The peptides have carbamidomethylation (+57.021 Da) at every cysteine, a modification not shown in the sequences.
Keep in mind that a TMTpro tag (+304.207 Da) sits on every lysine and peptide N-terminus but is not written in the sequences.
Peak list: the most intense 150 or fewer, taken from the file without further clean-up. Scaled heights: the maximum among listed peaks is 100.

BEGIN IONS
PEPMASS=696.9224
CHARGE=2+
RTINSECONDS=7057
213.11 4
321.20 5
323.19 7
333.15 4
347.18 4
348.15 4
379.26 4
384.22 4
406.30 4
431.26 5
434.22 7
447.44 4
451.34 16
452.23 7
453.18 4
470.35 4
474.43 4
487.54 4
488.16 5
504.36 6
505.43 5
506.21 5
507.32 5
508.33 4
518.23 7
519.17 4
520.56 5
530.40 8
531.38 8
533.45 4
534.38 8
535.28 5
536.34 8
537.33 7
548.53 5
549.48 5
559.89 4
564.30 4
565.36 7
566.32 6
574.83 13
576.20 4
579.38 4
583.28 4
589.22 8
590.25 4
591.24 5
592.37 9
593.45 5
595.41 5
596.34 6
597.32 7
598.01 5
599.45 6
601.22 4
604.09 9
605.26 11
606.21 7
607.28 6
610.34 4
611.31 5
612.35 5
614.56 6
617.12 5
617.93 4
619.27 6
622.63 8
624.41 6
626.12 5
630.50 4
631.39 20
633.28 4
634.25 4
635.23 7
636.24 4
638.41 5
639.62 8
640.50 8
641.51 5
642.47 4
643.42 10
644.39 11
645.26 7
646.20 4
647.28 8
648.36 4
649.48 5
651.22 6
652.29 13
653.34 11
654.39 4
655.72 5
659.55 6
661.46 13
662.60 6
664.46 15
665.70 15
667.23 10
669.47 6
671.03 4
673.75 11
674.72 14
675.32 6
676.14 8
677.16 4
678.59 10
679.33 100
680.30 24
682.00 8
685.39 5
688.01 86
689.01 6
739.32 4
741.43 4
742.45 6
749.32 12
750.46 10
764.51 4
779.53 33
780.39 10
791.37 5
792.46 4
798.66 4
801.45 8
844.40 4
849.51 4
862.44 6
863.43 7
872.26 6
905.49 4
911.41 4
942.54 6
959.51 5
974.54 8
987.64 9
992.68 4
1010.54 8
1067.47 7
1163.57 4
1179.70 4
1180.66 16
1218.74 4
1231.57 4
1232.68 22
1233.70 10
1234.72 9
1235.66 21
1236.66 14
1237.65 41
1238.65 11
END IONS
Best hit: TGESILSLLR - 0.50
Peak identities:
406.30: b1
564.30: a3
592.37: b3
661.46: b4-H2O
662.60: b4-H2O isotope
679.33: b4
680.30: b4 isotope
688.01: p-H2O²⁺
801.45: y7
905.49: b6
974.54: b7-H2O
987.64: y9
992.68: b7
1218.74: b9

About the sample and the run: organism=Homo sapiens. Experimental condition: strain: HEK293; material: streptavidin pulldown of cell lysate; extract: biotinylated proteins (BASU proximity labelling, streptavidin enrichment); mixed conditions: ZIKV sfRNA-BoxB or control RNA motif, Zika virus or mock infection. Enzymatic digestion was performed using trypsin. How were the spectra acquired? On Q Exactive HF, using CID. Fragment tolerance: 0.5 m/z.